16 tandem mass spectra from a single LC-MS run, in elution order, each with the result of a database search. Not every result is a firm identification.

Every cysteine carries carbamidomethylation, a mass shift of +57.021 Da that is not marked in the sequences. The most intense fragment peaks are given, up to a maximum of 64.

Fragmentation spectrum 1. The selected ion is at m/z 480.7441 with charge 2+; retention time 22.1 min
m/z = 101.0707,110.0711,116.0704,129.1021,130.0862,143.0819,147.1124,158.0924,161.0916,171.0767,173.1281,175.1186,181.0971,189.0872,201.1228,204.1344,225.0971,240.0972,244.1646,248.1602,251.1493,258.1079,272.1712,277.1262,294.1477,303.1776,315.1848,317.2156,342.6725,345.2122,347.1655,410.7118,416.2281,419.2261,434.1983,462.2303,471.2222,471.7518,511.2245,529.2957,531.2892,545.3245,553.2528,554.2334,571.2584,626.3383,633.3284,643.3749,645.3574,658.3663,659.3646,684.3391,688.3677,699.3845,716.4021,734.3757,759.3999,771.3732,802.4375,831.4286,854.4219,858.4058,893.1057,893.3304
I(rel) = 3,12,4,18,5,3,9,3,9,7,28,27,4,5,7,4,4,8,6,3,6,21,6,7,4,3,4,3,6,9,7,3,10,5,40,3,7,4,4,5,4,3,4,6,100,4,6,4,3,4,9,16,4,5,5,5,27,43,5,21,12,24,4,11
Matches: unidentified
Part of the spectrum fits: TSSIHSGDR, 2+, precursor 480.23. Ions: 175.1186 (y(1)); 189.0872 (b(2)); 347.1655 (y(3)); 434.1983 (y(4)); 571.2584 (y(5)); 684.3391 (y(6)); 771.3732 (y(7)); 858.4058 (y(8))

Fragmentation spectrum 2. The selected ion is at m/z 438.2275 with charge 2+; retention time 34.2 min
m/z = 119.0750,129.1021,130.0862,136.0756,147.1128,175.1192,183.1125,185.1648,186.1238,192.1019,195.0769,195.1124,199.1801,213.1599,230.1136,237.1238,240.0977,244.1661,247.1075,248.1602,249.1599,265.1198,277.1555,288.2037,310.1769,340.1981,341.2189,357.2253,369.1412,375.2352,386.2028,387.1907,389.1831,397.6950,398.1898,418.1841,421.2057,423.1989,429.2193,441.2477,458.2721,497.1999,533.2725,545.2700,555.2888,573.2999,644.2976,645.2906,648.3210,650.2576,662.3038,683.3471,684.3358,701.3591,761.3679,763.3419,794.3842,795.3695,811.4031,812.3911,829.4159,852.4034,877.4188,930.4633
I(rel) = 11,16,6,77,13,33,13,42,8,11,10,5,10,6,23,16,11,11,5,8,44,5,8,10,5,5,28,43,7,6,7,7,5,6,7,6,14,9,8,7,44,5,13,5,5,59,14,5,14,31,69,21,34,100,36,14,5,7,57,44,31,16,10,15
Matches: no reliable match

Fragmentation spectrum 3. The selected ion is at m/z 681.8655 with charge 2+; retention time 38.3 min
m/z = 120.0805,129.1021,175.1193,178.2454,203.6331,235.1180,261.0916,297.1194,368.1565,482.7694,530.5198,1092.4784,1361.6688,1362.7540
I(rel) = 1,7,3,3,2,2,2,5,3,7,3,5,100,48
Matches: no confident match

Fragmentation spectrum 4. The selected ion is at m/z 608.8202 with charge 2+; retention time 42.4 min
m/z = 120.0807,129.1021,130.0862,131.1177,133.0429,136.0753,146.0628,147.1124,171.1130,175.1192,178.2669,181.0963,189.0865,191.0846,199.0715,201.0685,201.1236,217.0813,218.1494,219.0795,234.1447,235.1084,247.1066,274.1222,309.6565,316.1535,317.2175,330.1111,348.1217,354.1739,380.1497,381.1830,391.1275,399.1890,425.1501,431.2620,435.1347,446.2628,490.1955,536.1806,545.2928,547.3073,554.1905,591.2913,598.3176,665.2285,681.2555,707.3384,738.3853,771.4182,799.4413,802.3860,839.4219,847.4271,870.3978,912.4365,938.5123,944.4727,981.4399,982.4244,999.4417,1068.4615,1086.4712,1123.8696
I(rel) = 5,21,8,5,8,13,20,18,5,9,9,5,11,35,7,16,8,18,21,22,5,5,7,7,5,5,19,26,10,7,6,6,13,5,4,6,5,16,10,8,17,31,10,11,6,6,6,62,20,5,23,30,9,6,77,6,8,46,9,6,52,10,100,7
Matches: unidentified
Part of the spectrum fits: MSEYCTEVAK, 2+, precursor 609.26. Ions: 147.1124 (y(1)); 218.1494 (y(2)); 219.0795 (b(2)); 317.2175 (y(3)); 348.1217 (b(3)); 446.2628 (y(4)); 547.3073 (y(5)); 707.3384 (y(6)); 870.3978 (y(7)); 999.4417 (y(8)); 1086.4712 (y(9))

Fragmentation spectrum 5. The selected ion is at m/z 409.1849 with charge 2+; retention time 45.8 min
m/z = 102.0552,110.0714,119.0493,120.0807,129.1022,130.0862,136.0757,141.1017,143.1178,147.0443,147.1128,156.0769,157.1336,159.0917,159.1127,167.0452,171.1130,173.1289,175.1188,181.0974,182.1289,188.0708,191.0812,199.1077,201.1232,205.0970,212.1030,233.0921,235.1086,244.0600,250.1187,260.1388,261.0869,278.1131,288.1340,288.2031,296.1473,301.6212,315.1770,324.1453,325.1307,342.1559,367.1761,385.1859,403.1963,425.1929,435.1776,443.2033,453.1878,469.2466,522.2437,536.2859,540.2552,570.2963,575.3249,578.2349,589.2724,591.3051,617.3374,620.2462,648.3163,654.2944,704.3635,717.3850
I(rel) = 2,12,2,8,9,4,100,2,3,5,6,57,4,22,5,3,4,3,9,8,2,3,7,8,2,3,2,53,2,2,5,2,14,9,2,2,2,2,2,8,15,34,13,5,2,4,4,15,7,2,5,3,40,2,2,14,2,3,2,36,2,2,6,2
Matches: no confident match

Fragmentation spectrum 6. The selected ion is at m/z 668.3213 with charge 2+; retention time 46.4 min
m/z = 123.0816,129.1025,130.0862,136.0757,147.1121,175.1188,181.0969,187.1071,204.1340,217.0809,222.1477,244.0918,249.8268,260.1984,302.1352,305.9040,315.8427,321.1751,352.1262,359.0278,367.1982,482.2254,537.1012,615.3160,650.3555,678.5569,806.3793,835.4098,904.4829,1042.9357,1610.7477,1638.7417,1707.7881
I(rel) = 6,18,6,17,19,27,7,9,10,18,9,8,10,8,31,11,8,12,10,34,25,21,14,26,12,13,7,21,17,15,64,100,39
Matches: unidentified

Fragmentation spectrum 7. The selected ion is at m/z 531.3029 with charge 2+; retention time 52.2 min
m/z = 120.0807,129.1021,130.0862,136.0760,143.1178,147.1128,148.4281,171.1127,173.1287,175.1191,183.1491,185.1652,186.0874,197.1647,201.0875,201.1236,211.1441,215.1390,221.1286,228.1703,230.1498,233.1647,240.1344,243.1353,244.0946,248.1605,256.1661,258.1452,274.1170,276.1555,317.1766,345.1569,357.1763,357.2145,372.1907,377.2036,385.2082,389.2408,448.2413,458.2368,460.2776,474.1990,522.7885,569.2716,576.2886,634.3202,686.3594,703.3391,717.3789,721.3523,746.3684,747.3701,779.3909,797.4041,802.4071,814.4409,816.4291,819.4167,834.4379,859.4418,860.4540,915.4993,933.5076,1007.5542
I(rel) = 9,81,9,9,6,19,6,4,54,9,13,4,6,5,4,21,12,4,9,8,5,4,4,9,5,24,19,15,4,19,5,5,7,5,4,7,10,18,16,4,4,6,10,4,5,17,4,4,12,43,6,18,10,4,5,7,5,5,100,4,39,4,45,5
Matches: no reliable match

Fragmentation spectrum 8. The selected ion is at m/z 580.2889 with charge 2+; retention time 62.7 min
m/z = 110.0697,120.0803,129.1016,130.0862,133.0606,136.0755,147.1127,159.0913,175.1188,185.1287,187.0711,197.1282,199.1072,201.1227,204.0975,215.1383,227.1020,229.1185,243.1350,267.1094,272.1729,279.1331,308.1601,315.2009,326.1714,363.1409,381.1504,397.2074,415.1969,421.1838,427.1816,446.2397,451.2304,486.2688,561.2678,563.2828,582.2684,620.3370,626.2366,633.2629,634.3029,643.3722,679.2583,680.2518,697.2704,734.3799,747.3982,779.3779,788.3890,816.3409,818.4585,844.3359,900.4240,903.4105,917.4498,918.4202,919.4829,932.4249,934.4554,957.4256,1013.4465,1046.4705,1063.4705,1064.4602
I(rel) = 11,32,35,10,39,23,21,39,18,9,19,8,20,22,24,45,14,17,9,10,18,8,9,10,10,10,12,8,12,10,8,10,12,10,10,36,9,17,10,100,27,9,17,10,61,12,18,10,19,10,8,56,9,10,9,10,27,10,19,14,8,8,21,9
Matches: no reliable match

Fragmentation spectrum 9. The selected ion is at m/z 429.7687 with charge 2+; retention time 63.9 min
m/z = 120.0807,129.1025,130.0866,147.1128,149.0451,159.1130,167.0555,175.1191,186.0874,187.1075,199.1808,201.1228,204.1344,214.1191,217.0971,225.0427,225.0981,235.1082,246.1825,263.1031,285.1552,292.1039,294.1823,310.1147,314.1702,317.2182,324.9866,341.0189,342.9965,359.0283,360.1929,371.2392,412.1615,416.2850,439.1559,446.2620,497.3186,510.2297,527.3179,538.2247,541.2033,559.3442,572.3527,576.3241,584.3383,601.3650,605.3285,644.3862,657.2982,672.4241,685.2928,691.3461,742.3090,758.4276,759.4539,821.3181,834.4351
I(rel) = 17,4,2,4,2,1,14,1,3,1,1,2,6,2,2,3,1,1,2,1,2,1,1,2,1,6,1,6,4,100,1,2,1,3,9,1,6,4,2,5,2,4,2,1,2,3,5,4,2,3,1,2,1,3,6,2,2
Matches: unidentified

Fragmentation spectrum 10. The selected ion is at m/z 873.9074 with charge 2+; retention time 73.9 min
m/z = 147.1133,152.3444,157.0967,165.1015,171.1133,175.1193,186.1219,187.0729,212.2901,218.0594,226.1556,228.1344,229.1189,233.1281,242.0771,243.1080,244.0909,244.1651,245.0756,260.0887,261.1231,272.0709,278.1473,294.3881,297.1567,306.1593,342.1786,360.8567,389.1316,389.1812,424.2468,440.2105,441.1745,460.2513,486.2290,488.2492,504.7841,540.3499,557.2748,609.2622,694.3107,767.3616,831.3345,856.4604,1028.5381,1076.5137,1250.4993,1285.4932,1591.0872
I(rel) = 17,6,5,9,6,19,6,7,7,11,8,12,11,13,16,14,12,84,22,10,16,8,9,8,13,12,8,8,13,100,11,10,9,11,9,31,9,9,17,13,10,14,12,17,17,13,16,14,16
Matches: none found

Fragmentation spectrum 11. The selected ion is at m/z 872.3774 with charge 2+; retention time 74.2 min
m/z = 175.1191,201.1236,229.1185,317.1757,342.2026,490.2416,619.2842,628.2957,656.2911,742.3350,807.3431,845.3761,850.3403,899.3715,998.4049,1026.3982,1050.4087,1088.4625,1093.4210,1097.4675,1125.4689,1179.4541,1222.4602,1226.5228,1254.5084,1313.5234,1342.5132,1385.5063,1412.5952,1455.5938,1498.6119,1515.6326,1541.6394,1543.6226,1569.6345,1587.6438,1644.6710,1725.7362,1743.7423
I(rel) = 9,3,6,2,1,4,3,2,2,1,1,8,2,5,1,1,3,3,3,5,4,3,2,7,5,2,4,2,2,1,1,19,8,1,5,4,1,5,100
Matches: no reliable match

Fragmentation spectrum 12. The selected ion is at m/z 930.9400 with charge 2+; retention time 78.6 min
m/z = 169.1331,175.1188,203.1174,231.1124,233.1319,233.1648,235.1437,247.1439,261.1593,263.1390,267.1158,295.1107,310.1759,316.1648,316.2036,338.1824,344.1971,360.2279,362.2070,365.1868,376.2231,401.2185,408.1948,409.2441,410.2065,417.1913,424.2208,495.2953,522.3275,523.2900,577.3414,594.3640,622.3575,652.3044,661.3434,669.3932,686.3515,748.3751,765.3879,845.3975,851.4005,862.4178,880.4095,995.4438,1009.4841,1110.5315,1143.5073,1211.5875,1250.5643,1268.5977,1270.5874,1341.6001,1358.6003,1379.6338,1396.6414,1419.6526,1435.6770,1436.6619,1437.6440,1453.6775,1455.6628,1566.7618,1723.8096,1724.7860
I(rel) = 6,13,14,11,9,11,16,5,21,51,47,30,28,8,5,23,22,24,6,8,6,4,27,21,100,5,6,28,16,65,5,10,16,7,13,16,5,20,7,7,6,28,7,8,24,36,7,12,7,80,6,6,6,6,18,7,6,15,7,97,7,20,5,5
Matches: no confident match

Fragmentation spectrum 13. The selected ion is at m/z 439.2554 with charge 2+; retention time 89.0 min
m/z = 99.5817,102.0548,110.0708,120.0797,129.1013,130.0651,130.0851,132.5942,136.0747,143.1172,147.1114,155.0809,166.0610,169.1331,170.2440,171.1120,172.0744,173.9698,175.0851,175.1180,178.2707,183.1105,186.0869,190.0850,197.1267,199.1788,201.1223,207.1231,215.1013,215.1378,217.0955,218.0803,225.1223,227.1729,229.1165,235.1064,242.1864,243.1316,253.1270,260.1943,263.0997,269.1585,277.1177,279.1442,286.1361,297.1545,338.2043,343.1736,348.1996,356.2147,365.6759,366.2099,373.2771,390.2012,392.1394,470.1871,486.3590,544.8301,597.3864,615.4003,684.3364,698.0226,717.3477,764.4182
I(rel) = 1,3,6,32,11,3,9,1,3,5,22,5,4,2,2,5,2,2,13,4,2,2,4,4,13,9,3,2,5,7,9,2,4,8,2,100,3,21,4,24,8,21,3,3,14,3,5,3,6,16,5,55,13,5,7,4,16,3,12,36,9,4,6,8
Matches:
1. FEDILIK - unlikely
2. FEDLLLK - unlikely
Assignments, taking the likeliest candidate: 120.0797 (imm. F); 260.1943 (y(2)); 147.1114 (y(1)); 486.3590 (y(4)); 373.2771 (y(3)); 129.1013 (y(1)-18); 130.0851 (y(1)-17); 392.1394 (b(3)); 277.1177 (b(2)); 102.0548 (imm. E)

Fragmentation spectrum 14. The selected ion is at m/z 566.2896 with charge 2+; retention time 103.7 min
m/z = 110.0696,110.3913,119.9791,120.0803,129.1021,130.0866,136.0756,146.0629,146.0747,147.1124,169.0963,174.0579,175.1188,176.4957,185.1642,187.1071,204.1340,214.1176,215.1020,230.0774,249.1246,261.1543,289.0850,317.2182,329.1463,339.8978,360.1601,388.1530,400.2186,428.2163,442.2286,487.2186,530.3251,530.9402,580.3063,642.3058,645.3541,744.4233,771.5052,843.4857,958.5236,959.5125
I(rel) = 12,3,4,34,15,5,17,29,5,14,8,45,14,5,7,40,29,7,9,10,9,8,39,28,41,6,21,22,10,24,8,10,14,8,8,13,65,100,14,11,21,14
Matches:
1. [+42.0106]-DMVQAVLGEK - possible
Assignments: 744.4233 (y(7)); 289.0850 (b(2)); 388.1530 (b(3)); 360.1601 (a(3)); 129.1021 (y(1)-18); 147.1124 (y(1)); 843.4857 (y(8)); 130.0866 (y(1)-17)

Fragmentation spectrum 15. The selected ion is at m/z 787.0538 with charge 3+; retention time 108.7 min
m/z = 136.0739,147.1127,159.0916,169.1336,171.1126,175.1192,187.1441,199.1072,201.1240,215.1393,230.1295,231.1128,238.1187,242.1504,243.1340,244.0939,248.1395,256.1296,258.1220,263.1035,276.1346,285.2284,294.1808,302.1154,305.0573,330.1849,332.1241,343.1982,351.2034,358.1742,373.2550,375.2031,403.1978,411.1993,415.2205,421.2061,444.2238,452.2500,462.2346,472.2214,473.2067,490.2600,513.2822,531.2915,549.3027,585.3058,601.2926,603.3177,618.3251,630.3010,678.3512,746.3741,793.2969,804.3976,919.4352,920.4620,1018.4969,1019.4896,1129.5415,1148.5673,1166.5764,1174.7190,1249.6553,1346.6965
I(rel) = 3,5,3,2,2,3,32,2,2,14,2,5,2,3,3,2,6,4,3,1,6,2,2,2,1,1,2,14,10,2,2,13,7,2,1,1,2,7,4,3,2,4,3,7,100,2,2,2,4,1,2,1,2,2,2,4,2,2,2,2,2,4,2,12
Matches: unknown

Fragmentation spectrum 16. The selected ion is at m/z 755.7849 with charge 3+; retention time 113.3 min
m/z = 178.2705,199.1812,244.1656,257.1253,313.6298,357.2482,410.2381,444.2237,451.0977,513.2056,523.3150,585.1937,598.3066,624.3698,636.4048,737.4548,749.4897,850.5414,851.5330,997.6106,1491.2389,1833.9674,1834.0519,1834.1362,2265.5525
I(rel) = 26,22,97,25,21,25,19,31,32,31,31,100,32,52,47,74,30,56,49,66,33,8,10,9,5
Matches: no reliable match

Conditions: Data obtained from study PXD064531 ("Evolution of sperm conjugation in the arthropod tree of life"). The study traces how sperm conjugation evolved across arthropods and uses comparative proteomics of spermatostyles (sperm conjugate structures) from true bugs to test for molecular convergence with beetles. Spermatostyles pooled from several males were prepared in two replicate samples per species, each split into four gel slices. The sample: organism: Cuerna striata; material: spermatostyles (pooled from several males); extract: SDS-PAGE gel slice, in-gel tryptic digest; fraction: gel slice 3. The proteins had been digested by trypsin. Data acquired on Orbitrap Fusion Lumos.